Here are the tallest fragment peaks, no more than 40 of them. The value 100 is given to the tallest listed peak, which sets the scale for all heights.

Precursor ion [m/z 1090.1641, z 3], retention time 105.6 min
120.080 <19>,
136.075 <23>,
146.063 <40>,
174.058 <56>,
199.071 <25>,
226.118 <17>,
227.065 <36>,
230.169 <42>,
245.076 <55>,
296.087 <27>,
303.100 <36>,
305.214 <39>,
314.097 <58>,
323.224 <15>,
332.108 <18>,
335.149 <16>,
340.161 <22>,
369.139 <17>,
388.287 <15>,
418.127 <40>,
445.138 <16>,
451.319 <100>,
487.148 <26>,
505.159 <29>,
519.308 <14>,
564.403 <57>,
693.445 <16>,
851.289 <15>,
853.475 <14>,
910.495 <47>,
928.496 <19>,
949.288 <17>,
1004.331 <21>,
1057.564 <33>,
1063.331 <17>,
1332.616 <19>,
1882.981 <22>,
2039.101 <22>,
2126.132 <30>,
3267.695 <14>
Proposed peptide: [+42.0106]-MEDSMDM[+15.9949]NMSPLRPQNYLFGC[+57.0215]ELK[+304.2071]
Assignment confidence: 0.55
Not ruled out: [+42.0106]-MEDSMDMNM[+15.9949]SPLRPQNYLFGC[+57.0215]ELK[+304.2071] [0.25]; [+42.0106]-MEDSM[+15.9949]DMNMSPLRPQNYLFGC[+57.0215]ELK[+304.2071] [0.20]
Positional isomers that this scan does not fully resolve.
From protein: Nucleophosmin (Npm1, Q5BL09)
Measured neutral mass: 3267.470 Da
Peak assignments (best match): 451.319: y_1 +K[+304.2071], 564.403: y_2 +L, 693.445: y_3 +E, 853.475: y_4 +C[+57.0215], 910.495: y_5 +G, 1057.564: y_6 +F, 2039.101: y_14, 2126.132: y_15 +S, 174.058: b_1 +[+42.0106]-M, 303.100: b_2 +E, 418.127: b_3 +D, 505.159: b_4 +S, 487.148: b_4-H2O, 146.063: a_1, 226.118: int. PQ, 227.065: int. ED-H2O, 245.076: int. ED, 314.097: int. EDS-H2O, 332.108: int. EDS, 340.161: int. PQN, 120.080: Imm-F, 136.075: Imm-Y, 305.214: cleaved tag

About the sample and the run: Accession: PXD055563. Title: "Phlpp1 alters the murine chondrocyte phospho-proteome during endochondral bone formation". Organism: Mus musculus. Recorded for this sample: material: chondrocytes; extract: total protein (unenriched); fraction: 01. The digesting enzyme was trypsin. Which instrument? Orbitrap Fusion Lumos.